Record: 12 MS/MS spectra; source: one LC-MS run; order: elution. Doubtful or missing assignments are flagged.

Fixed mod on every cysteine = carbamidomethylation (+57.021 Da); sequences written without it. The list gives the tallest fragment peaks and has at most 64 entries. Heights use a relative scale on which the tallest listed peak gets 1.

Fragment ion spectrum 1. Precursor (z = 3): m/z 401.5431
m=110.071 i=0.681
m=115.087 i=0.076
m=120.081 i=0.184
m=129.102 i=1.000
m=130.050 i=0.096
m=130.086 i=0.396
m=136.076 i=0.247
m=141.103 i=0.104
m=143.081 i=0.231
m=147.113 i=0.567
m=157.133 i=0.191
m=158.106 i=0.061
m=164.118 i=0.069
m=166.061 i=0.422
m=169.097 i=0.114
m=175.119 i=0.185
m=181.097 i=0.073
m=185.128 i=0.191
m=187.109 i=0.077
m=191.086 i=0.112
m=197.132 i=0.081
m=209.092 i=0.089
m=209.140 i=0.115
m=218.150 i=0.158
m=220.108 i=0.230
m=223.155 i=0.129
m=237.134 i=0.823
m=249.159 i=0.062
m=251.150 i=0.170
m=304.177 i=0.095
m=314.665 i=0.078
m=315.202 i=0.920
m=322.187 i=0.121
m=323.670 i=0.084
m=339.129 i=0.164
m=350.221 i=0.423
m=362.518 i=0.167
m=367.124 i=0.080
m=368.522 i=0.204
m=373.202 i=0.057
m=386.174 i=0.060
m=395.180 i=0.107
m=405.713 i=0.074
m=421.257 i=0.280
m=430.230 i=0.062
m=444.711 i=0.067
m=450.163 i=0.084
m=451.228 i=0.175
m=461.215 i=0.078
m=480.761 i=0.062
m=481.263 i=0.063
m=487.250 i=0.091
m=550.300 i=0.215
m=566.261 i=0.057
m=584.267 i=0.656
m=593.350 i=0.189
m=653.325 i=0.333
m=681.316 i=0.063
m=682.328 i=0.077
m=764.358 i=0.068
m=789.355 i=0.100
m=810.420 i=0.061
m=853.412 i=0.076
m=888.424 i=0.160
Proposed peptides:
#1 VHLAEPS[Dehydrated]GDPAK - very likely, 85%
Organism: Mus musculus
Assignments:
mz,ion
147.113,y1
218.150,y2
315.202,y3
158.106,y3++
430.230,y4
487.250,y5
653.325,y7
853.412,y9
368.522,y11+++
237.134,b2
350.221,b3
421.257,b4
550.300,b5
888.424,b9
444.711,b9++
129.102,y1-H2O
130.086,y1-NH3
764.358,y8-H2O
209.140,a2
141.103,PA-CO internal
157.133,LA-CO internal
169.097,PA internal
185.128,LA internal
223.155,HL-CO internal
251.150,HL internal
322.187,HLA internal
339.129,PS[Dehydrated]GD internal
451.228,HLAE internal
110.071,imm(H)

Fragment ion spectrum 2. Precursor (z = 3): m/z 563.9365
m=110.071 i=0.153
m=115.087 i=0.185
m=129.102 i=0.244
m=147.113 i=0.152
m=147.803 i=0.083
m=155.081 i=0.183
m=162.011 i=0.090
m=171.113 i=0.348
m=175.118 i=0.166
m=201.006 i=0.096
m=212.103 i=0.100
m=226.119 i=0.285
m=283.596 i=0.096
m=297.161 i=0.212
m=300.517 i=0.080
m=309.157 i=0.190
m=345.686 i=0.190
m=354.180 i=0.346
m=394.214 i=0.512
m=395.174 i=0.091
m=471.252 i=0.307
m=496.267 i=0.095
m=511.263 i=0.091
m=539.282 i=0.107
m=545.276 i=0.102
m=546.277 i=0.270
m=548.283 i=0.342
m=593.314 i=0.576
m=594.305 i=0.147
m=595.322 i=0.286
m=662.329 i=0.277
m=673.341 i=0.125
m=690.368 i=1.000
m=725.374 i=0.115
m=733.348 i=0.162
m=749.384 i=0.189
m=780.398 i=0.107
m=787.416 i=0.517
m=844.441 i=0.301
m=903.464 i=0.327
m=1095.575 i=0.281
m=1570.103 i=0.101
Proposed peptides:
#1 GPAAPGAAPGSQYGTMTR - long shot, 30%
Assignments:
mz,ion
175.118,y1
155.081,b2
226.119,b3
297.161,b4
394.214,b5
593.314,b8
690.368,b9

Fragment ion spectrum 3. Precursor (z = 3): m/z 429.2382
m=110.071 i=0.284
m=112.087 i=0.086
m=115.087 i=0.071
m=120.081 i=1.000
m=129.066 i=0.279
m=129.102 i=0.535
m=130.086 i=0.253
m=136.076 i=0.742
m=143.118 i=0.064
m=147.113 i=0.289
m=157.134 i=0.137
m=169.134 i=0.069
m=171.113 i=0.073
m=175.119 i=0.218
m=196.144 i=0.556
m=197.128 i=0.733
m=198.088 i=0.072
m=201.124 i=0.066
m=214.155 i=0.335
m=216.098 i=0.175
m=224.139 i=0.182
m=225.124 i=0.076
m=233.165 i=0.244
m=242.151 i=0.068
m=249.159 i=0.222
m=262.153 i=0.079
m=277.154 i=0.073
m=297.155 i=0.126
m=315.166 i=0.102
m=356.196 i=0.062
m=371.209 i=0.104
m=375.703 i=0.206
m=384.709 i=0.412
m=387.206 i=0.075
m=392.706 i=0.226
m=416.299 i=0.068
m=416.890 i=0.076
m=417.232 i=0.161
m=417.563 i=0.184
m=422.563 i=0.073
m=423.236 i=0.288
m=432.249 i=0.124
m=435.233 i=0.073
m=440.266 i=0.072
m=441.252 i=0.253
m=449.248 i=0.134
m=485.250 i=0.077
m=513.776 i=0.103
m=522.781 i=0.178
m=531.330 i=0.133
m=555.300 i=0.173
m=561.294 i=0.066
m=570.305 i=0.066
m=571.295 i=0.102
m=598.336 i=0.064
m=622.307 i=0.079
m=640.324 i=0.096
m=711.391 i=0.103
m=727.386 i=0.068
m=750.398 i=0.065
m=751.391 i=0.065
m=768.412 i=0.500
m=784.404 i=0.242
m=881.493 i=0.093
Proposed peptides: unassigned

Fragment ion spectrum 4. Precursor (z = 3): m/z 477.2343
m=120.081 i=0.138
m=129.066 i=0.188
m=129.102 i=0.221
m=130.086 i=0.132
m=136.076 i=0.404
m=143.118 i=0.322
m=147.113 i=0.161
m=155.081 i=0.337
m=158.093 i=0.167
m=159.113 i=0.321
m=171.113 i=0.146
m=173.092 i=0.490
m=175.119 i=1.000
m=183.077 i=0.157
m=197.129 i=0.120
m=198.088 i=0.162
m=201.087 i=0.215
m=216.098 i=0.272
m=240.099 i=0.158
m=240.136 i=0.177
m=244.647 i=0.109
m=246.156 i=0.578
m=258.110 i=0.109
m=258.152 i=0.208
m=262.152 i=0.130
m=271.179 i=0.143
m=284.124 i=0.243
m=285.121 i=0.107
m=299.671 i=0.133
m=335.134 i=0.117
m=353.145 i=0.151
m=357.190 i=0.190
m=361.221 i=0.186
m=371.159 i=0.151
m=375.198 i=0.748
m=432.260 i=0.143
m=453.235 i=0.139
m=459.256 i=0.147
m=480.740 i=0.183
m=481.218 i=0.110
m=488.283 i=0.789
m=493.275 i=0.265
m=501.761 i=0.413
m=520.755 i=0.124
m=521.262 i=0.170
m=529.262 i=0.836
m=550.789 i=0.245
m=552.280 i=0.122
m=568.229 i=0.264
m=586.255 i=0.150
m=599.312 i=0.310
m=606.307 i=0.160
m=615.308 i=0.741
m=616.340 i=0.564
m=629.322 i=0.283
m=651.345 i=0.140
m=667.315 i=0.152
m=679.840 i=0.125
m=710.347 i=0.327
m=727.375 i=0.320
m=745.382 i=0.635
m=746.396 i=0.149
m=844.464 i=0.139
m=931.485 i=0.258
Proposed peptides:
#1 EATS[Dehydrated]QSVEQLEAR - toss-up, 45%
#2 EAT[Dehydrated]SQSVEQLEAR - toss-up, 40%
Same sequence; the site is what is uncertain.
Organism: Mus musculus
Assignments (top candidate):
mz,ion
175.119,y1
246.156,y2
375.198,y3
488.283,y4
244.647,y4++
616.340,y5
745.382,y6
844.464,y7
931.485,y8
615.308,y11++
201.087,b2
371.159,b4
586.255,b6
158.093,y1-NH3
357.190,y3-H2O
599.312,y5-NH3
299.671,y5-H2O++
727.375,y6-H2O
521.262,y9-H2O++
606.307,y11-H2O++
183.077,b2-H2O
284.124,b3-H2O
353.145,b4-H2O
568.229,b6-H2O
667.315,b7-H2O
173.092,a2
198.088,S[Dehydrated]Q internal
216.098,QS internal
240.099,EQ-H2O internal
258.110,EQ internal
285.121,S[Dehydrated]QS internal

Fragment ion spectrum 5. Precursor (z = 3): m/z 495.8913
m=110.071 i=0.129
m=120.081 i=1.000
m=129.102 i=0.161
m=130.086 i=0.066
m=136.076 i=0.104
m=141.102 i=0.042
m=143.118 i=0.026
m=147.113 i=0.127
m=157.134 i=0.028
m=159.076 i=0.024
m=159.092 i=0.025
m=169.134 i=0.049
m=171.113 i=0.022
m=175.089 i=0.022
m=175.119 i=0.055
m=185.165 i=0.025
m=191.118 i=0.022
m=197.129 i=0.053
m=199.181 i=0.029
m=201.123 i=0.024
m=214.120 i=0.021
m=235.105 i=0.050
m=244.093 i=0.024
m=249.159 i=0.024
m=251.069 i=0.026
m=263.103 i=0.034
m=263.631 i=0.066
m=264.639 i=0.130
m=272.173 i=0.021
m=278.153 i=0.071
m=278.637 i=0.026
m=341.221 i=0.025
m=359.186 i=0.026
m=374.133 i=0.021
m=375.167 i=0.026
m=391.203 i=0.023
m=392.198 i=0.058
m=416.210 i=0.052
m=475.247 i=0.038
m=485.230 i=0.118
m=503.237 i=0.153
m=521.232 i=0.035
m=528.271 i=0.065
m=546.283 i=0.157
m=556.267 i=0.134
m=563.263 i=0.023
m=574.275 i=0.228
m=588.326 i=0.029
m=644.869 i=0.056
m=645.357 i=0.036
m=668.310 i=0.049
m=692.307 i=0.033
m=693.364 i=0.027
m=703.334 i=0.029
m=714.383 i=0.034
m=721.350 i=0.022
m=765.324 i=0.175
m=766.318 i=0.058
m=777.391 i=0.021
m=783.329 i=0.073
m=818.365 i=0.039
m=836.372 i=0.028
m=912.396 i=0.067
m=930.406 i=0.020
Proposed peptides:
#1 RMAGSAFD[Dehydrated]FENMK - likely, 70%
#2 RMAGS[Dehydrated]AFDFENMK - long shot, 15%
Same sequence; the site is what is uncertain.
Organism: Mus musculus
Assignments (top candidate):
mz,ion
147.113,y1
278.153,y2
392.198,y3
521.232,y4
668.310,y5
765.324,y6
912.396,y7
359.186,b3
416.210,b4
503.237,b5
574.275,b6
721.350,b7
818.365,b8
129.102,y1-H2O
130.086,y1-NH3
375.167,y3-NH3
485.230,b5-H2O
556.267,b6-H2O
278.637,b6-H2O++
703.334,b7-H2O
475.247,a5
546.283,a6
159.076,SA internal
244.093,EN internal
374.133,D[Dehydrated]FE internal
120.081,imm(F)

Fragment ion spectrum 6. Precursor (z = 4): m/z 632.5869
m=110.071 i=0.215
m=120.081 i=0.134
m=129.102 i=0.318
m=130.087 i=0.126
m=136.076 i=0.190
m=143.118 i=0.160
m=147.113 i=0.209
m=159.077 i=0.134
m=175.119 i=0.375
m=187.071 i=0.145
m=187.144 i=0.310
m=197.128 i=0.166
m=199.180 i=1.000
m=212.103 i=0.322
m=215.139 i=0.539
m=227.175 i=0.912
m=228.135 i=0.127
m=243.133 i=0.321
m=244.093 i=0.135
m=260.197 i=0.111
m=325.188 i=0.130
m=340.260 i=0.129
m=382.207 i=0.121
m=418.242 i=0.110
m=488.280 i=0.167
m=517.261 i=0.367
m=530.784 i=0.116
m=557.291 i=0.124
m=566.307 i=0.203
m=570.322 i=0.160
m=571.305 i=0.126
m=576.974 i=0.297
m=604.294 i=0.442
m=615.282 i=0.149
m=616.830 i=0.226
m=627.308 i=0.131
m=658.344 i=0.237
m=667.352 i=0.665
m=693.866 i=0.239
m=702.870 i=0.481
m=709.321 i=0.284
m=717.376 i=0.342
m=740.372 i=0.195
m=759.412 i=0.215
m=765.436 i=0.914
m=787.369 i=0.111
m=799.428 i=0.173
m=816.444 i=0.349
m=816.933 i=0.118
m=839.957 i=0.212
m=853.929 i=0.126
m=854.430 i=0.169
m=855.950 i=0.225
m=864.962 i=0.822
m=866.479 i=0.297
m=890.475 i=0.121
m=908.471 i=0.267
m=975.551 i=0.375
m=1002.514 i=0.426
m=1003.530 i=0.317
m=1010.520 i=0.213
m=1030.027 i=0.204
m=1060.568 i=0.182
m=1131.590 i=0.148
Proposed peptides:
#1 LLLEN[Deamidated]GASPNLATTAGHTPLHTAAR - very likely, 95%
Organism: Mus musculus
Assignments:
mz,ion
175.119,y1
418.242,y4
765.436,y7
866.479,y8
1003.530,y9
1060.568,y10
530.784,y10++
1131.590,y11
566.307,y11++
616.830,y12++
667.352,y13++
702.870,y14++
759.412,y15++
816.444,y16++
864.962,y17++
576.974,y17+++
908.471,y18++
1030.027,y21++
227.175,b2
340.260,b3
799.428,b8
1010.520,b10
557.291,y11-H2O++
658.344,y13-H2O++
693.866,y14-H2O++
855.950,y17-H2O++
199.180,a2
159.077,AS internal
212.103,PN internal
215.139,LE-CO internal
228.135,NL internal
243.133,LE internal
244.093,N[Deamidated]GA internal
325.188,PNL internal
110.071,imm(H)

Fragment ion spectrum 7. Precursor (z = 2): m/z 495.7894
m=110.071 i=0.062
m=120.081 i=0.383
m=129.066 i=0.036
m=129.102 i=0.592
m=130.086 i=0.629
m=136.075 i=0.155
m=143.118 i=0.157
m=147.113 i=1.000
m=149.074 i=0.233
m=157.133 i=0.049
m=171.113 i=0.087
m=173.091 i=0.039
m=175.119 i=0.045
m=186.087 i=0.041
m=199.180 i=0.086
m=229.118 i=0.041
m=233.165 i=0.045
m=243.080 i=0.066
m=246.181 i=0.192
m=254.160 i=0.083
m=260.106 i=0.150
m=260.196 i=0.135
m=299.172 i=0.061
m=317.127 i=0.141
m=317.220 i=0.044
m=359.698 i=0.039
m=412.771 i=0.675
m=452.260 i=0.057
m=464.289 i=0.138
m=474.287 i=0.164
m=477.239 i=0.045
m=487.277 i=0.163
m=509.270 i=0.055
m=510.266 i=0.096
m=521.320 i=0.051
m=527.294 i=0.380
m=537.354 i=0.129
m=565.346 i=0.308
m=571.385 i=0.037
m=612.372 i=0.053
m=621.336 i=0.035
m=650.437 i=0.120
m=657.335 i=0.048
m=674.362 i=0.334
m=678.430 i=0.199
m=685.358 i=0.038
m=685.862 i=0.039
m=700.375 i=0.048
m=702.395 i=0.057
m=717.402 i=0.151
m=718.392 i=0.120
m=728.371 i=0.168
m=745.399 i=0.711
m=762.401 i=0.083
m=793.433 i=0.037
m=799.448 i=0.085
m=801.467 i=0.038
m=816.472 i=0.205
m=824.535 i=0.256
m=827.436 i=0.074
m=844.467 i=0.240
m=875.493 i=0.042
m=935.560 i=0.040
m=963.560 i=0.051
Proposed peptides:
#1 [Carbamyl]-RVIDFAVK - very likely, 85%
Assignments:
mz,ion
147.113,y1
246.181,y2
317.220,y3
464.289,y4
527.294,b4
674.362,b5
745.399,b6
844.467,b7
129.102,y1-H2O
130.086,y1-NH3
510.266,b4-NH3
657.335,b5-NH3
728.371,b6-NH3
827.436,b7-NH3
717.402,a6
816.472,a7
487.277,precursor-NH3++
143.118,AV-CO internal
171.113,AV internal
229.118,ID internal
120.081,imm(F)

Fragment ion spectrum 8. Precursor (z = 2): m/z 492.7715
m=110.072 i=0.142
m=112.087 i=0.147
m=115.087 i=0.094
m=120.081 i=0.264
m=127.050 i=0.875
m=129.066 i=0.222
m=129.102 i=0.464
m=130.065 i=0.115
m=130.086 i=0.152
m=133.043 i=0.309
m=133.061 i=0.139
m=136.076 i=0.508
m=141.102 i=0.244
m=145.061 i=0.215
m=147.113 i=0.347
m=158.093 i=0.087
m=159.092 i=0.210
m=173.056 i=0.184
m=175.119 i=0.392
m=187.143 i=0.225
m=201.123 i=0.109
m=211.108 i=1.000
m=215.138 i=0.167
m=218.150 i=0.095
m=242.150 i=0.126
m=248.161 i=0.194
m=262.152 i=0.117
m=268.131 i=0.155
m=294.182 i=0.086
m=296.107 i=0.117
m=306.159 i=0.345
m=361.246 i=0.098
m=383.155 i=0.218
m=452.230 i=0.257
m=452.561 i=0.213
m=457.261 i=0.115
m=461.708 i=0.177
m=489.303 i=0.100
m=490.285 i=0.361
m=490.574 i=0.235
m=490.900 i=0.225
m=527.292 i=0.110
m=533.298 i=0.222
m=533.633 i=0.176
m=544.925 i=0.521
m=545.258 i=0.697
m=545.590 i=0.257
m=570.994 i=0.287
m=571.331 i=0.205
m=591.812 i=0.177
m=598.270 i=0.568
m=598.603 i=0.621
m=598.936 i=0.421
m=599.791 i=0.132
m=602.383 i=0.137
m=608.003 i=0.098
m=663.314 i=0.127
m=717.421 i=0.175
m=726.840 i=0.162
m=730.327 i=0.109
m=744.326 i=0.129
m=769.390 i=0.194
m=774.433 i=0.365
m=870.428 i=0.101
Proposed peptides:
#1 IN[Ammonia-loss]GDLQITK - likely, 75%
Assignments:
mz,ion
147.113,y1
248.161,y2
361.246,y3
489.303,y4
602.383,y5
717.421,y6
774.433,y7
211.108,b2
268.131,b3
383.155,b4
129.102,y1-H2O
130.086,y1-NH3

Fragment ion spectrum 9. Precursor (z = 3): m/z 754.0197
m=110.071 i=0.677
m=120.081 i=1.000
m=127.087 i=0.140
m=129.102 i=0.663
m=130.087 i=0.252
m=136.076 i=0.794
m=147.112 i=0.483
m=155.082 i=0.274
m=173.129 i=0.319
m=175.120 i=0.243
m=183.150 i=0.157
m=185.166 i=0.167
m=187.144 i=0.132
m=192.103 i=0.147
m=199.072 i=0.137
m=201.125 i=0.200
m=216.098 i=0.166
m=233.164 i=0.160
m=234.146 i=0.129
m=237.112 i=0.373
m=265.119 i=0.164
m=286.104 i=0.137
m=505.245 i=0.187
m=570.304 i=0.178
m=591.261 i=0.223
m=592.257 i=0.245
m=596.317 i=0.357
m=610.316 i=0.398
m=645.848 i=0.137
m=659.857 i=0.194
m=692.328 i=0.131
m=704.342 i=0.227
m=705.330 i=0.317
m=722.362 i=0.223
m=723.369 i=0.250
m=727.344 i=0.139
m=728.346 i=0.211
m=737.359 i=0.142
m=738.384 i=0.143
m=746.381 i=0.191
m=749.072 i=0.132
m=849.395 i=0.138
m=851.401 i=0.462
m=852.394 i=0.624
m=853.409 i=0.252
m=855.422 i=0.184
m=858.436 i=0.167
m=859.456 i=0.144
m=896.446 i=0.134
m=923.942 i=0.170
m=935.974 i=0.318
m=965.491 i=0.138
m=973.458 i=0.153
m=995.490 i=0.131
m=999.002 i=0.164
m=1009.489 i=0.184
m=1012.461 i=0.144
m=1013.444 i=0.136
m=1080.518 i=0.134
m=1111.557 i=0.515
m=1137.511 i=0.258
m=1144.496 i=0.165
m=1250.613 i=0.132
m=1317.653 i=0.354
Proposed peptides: unassigned

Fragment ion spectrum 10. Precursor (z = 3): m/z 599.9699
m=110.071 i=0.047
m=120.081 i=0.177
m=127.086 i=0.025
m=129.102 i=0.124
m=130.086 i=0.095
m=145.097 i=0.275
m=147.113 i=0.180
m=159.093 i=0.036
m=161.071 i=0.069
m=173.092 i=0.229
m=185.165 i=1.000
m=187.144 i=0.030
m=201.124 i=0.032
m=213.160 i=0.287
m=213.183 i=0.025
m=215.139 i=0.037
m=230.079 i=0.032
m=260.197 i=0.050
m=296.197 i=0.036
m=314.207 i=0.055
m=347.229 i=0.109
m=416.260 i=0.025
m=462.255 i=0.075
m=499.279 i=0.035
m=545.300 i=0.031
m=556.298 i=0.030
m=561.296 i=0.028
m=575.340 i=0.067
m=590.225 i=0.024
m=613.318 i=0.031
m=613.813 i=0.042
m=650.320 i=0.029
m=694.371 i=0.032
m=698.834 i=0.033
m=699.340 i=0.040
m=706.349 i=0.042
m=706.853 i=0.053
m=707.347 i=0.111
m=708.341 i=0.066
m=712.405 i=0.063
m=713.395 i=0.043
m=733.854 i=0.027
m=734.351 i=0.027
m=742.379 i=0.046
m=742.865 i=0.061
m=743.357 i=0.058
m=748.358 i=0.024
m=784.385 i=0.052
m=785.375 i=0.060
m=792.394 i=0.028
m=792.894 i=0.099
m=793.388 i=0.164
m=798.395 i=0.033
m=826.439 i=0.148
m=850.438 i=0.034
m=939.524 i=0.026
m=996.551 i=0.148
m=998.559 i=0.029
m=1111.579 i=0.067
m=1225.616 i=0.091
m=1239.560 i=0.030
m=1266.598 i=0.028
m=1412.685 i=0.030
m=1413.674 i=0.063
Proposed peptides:
#1 VITAFN[Ammonia-loss]DDLNHLDSLK - likely, 70%
Assignments:
mz,ion
147.113,y1
260.197,y2
347.229,y3
462.255,y4
575.340,y5
712.405,y6
826.439,y7
939.524,y8
1266.598,y11
1413.674,y12
213.160,b2
314.207,b3
129.102,y1-H2O
130.086,y1-NH3
733.854,y13-H2O++
296.197,b3-H2O
185.165,a2
145.097,TA-CO internal
173.092,TA internal
187.144,IT-CO internal
201.124,SL internal
215.139,IT internal
110.071,imm(H)
120.081,imm(F)
734.351,y13-H2O++ M+1

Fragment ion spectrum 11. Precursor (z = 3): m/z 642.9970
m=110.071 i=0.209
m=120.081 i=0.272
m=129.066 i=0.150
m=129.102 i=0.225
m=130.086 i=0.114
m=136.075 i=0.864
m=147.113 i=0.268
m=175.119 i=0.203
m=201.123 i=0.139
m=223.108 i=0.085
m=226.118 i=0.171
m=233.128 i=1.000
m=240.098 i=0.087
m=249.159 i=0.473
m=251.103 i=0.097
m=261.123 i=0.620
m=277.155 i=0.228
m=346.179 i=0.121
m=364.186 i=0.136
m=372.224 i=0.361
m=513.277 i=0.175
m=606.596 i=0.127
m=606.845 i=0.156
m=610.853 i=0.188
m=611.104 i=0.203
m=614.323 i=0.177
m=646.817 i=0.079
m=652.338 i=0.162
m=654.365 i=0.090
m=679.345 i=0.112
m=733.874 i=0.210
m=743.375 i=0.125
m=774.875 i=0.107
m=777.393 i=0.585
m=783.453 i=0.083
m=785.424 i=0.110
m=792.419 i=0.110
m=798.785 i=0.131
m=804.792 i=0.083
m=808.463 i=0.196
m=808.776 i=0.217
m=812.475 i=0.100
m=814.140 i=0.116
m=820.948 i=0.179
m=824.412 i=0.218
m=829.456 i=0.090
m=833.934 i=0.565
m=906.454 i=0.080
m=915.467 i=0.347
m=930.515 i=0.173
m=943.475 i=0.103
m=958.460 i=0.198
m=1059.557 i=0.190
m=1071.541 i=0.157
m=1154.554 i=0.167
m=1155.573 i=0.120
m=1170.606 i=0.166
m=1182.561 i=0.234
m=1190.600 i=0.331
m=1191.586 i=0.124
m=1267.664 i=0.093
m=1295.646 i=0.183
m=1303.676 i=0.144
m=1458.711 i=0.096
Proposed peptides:
#1 PYLSYLMEFRSPAPQK - near certain, 99%
Assignments:
mz,ion
147.113,y1
372.224,y3
783.453,y7
930.515,y8
1059.557,y9
1190.600,y10
1303.676,y11
652.338,y11++
733.874,y12++
777.393,y13++
833.934,y14++
915.467,y15++
261.123,b2
129.102,y1-H2O
130.086,y1-NH3
906.454,y15-H2O++
233.128,a2
201.123,LS internal
223.108,SY-CO internal
226.118,PQ internal
249.159,YL-CO internal
251.103,SY internal
277.155,YL internal
346.179,YLS-H2O internal
364.186,YLS internal
120.081,imm(F)
136.075,imm(Y)

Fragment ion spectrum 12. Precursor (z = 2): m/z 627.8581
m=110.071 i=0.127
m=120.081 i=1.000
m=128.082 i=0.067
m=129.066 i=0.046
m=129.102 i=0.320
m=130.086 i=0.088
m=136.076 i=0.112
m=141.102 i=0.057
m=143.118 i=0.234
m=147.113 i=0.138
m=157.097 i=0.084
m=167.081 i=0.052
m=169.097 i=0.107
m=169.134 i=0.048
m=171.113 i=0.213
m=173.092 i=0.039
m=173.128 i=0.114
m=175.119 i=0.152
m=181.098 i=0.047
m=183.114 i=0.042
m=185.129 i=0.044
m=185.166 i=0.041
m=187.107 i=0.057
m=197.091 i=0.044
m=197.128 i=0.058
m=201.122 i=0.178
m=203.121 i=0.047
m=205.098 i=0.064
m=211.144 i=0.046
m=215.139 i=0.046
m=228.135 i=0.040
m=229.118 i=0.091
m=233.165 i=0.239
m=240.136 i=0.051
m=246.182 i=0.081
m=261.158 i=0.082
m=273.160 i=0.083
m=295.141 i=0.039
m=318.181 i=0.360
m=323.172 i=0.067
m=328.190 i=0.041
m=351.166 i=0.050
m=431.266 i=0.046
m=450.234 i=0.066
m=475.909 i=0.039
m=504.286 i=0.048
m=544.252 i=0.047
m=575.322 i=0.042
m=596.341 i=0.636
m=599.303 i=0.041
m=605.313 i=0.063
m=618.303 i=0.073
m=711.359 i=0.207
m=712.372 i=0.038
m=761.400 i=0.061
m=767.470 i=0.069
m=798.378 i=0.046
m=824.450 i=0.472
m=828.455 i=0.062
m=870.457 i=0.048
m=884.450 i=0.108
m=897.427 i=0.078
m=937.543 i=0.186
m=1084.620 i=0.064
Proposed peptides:
#1 GLFIIDPN[Ammonia-loss]GVVK - likely, 70%
Assignments:
mz,ion
147.113,y1
246.182,y2
596.341,y6
824.450,y8
937.543,y9
171.113,b2
318.181,b3
431.266,b4
129.102,y1-H2O
130.086,y1-NH3
143.118,a2
157.097,GV internal
201.122,ID-CO internal
229.118,ID internal
233.165,LF-CO internal
261.158,LF internal
351.166,PN[Ammonia-loss]GV internal
450.234,PN[Ammonia-loss]GVV internal
120.081,imm(F)

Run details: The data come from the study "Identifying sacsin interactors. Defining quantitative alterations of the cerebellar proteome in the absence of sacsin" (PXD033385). The study's record names Homo sapiens and Mus musculus. Conditions of this sample: strain: C57BL/6; material: cerebellum; genotype: wild type; extract: whole tissue lysate (8 M urea); method: Orbitrap Exploris 480. The proteins were cleaved with trypsin. The fragmentation method was HCD.